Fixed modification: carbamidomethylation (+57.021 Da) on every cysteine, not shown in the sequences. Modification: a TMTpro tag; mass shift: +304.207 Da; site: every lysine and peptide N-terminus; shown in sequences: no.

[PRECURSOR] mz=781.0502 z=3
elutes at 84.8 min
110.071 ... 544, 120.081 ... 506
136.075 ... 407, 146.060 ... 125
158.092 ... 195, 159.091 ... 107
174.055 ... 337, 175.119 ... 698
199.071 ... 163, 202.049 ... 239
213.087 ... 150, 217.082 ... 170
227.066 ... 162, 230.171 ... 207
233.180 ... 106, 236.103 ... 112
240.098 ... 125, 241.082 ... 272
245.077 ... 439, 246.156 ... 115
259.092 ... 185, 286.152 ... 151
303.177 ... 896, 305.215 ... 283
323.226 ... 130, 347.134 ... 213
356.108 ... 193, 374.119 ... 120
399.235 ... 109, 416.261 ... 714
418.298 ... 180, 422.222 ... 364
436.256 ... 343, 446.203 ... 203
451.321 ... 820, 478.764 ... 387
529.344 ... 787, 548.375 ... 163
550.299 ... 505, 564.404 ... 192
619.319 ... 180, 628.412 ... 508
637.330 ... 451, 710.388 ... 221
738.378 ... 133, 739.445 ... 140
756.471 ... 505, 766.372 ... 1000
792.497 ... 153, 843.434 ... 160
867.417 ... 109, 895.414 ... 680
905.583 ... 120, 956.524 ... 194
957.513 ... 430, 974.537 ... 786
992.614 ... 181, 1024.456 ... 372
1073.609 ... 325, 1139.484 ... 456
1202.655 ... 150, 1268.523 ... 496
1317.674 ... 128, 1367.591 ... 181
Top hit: MNSEEEDEVW(+31.99)QVIIGAR
Match probability: 90%
Formula: C93[13C]7H158N24[15N]2O36S | Precursor error: +2.5 ppm | Explained intensity: 70% | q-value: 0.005 | Species: Homo sapiens
Ion assignments: 158.092 [y1-NH3], 159.091 [imm W], 175.119 [y1], 199.071 [internal-SE-H2O], 217.082 [internal-SE], 227.066 [internal-ED-H2O], 241.082 [internal-EE-H2O], 245.077 [internal-ED], 246.156 [y2], 259.092 [internal-EE], 286.152 [y3-NH3], 303.177 [y3], 305.215 [whole tag], 347.134 [internal-W(+31.99)Q], 356.108 [internal-EED-H2O], 374.119 [internal-EED], 399.235 [y4-NH3], 416.261 [y4], 436.256 [b1], 446.203 [internal-VW(+31.99)Q], 529.344 [y5], 550.299 [b2], 619.319 [b3-H2O], 628.412 [y6], 637.330 [b3], 738.378 [a4], 739.445 [y7-NH3], 756.471 [y7], 766.372 [b4], 867.417 [a5], 895.414 [b5], 957.513 [y8-NH3], 974.537 [y8], 1024.456 [b6], 1073.609 [y9], 1139.484 [b7], 1202.655 [y10], 1268.523 [b8], 1317.674 [y11], 1367.591 [b9]

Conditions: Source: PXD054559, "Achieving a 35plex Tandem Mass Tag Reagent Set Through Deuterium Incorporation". The sample under study is from Homo sapiens. Protease: trypsin. Tandem mass spectra were obtained by HCD.